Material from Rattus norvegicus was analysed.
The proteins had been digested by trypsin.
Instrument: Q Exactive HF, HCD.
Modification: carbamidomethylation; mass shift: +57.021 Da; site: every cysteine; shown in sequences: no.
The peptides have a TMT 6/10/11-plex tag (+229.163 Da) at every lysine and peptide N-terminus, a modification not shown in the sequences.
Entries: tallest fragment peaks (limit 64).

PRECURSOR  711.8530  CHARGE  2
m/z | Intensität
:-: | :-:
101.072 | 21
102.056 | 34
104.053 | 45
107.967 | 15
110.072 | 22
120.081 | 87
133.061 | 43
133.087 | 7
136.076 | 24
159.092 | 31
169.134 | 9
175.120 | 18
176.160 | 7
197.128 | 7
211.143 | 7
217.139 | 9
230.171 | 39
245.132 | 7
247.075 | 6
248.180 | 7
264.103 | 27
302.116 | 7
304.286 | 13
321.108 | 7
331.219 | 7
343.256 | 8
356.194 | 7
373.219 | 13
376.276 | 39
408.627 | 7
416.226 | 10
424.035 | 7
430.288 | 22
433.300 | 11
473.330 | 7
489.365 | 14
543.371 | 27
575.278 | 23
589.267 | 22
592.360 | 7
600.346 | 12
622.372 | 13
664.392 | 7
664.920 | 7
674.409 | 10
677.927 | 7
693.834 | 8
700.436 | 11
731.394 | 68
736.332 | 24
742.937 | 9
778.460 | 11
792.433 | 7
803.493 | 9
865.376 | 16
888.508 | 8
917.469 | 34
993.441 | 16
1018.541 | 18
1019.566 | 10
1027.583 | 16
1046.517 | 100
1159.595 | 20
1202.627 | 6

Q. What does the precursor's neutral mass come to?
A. Multiplying (m/z − 1.00728) by 2 gives a neutral mass of 1421.691 Da.

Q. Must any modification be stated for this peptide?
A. No, there is none to report.

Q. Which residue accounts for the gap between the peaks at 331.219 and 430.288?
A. The observed gap, 99.069, agrees with the residue mass of valine (V), 99.068.

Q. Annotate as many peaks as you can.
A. 133.061 -> y1 +N; 264.103 -> y2 +M; 331.219 -> b1 +T; 430.288 -> b2 +V; 731.394 -> b4 +WD; 917.469 -> b5 +W; 1046.517 -> b6 +E; 1159.595 -> b7 +L; 247.075 -> y2-17; 102.056 -> E immonium; 104.053 -> M immonium; 159.092 -> W immonium; 230.171 -> tag ion

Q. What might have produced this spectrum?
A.
* TVWDWELMN (0.99)

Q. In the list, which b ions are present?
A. b1, b2, b4, b5, b6 and b7.

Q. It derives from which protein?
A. Endoplasmin (Hsp90b1, Q66HD0), residues 329 to 337.